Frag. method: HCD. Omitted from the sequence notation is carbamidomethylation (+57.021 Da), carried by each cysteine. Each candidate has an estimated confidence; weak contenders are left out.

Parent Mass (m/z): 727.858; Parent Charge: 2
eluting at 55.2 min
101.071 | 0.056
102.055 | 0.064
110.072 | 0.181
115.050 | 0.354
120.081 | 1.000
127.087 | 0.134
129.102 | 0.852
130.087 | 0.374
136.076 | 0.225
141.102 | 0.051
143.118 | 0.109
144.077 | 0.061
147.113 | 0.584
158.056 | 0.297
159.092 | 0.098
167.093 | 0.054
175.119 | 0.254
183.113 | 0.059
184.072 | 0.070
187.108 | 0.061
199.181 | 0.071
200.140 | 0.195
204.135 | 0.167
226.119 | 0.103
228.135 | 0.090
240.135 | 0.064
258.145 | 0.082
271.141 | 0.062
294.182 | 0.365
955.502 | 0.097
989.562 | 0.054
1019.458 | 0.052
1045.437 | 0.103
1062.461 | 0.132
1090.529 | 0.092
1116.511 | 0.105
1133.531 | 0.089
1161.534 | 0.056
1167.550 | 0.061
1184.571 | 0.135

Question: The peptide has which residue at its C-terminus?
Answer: That is lysine (K).

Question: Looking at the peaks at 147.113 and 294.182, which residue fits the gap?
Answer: Here the gap is 147.069, a match for phenylalanine (F) with its residue mass of 147.068.

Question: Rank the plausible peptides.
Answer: (carb)-NLNDYRENVFK
Probability correct: 98%

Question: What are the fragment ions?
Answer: 147.113: y1, 294.182: y2, 955.502: y7, 1184.571: y9, 158.056: b1, 271.141: b2, 1062.461: b8, 1161.534: b9, 129.102: y1-H2O, 130.087: y1-NH3, 1167.550: y9-NH3, 1045.437: b8-NH3, 1133.531: a9, 200.140: int(LN-CO), 228.135: int(LN), 102.055: Imm-E, 120.081: Imm-F, 136.076: Imm-Y

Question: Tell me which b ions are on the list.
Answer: b1, b2, b8 and b9.

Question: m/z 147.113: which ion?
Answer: The annotation at m/z 147.113 is y1, which stands for the last residue (K), charge 1+.

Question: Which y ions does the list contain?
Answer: y1, y2, y7 and y9.

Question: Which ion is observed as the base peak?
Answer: For m/z 120.081, the assignment is Imm-F: the immonium ion of phenylalanine.